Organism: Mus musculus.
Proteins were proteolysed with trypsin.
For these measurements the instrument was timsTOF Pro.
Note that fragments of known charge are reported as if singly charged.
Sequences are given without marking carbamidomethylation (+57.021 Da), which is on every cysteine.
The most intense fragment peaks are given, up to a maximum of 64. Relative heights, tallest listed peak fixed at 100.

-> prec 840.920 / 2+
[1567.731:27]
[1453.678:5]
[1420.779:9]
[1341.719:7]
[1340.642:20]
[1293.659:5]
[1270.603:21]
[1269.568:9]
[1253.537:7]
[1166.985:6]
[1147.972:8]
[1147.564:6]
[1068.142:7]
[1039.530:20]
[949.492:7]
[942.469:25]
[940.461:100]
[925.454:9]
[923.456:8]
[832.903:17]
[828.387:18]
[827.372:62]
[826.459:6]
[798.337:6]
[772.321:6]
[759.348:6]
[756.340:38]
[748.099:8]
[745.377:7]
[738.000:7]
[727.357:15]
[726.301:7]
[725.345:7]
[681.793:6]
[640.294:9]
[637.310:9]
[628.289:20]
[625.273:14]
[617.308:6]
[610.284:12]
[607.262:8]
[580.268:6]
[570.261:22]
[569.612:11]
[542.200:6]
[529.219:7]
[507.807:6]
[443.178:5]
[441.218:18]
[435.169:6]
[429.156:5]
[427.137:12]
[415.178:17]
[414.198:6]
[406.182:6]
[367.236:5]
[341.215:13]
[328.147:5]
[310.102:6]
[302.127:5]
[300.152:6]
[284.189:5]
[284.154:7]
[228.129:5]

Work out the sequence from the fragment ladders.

Neutral mass 1679.825 Da (precursor m/z 840.920, 2+).

y series, read from the C-terminus, starting from water plus a proton (19.018):
y 441.218: +422.200 = a gap, not read here
y 570.261: +129.043 = E
y 756.340: +186.079 = W
y 827.372: +71.032 = A
y 940.461: +113.089 = L/I
y 1039.530: +99.069 = V
y 1269.568: +230.038 = a mass that would fit D + D
y 1453.678: +184.110 = a gap, perhaps A + L/I
y 1567.731: +114.053 = N
Difference between MH+ and the last y ion: 113.10 = L/I

So far the sequence reads LN(184.110 Da)(230.038 Da)VLAWE(422.200 Da), with masses in place of the unread parts. L is written for L/I.

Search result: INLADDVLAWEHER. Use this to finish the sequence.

LA accounts for the 184.110 gap (calc. 184.121).
DD accounts for the 230.038 gap (calc. 230.054).
HER accounts for the 422.200 gap (calc. 422.203).
The peptide's calculated mass is 1679.827 Da.

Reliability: 99%
Peak annotations:
y(3)	441.22
y(4)	570.26
y(5)	756.34
y(6)	827.37
y(7)	940.46
y(8)	1039.53
y(10)	1269.57
y(11)	1340.64
y(12)	1453.68
y(12)^2	727.36
y(13)	1567.73
b(3)	341.22
b(6)-NH3	625.27
int. LAD	300.15
int. NLAD	414.20
int. LADD	415.18